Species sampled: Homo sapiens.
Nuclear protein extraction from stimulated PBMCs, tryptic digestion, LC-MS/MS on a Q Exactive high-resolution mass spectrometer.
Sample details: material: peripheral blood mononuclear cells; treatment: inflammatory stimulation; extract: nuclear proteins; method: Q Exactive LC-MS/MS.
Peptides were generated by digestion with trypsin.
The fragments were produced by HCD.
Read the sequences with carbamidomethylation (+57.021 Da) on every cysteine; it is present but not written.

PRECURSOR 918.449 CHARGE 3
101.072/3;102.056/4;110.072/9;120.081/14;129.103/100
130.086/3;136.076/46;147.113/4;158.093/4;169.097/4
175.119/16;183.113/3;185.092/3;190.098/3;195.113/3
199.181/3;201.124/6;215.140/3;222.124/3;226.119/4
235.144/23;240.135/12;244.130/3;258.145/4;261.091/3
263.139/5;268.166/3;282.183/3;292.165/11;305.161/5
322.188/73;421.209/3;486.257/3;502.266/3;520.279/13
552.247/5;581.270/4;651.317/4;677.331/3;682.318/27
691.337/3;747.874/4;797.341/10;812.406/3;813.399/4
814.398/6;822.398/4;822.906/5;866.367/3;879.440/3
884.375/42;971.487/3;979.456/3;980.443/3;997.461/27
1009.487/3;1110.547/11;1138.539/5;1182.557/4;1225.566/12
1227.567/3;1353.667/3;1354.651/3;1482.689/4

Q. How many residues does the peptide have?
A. 23 residues in total.

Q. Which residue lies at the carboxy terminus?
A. Arginine, i.e. R.

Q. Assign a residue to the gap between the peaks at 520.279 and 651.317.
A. Measured gap 131.038 versus residue mass 131.040: a match to methionine (M).

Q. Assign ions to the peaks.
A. 175.119 = y1 +R, 322.188 = y2 +F, 581.270 = y5 +SGD, 682.318 = y6 +T, 797.341 = y7 +D, 884.375 = y8 +S, 997.461 = y9 +I, 1110.547 = y10 +I, 1225.566 = y11 +D, 1353.667 = y12 +K, 677.331 = y12++, 263.139 = b2 +VY, 520.279 = b4 +KE, 651.317 = b5 +M, 822.398 = b13++, 158.093 = y1-NH3, 305.161 = y2-NH3, 866.367 = y8-H2O, 979.456 = y9-H2O, 980.443 = y9-NH3, 502.266 = b4-H2O, 813.399 = b13-H2O++, 235.144 = a2, 183.113 = IS-H2O internal, 201.124 = IS internal, 240.135 = KE-H2O internal, 244.130 = KD internal, 258.145 = KE internal, 261.091 = EM internal, 292.165 = YK internal, 421.209 = YKE internal, 486.257 = DLEK internal, 552.247 = YKEM internal, 102.056 = imm E, 120.081 = imm F, 136.076 = imm Y, 822.906 = b13++ M+1

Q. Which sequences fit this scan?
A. VYKEMYKTDLEKDIISDTSGDFR, 99%

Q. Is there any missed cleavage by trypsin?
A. Cleavage was missed after K3, K7 and K12, for a total of 3.

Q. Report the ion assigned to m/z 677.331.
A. At m/z 677.331 the ion is y12++, which denotes the last 12 residues (KDIISDTSGDFR), charge 2+.

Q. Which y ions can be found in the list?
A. y1, y2, y5, y6, y7, y8, y9, y10, y11 and y12.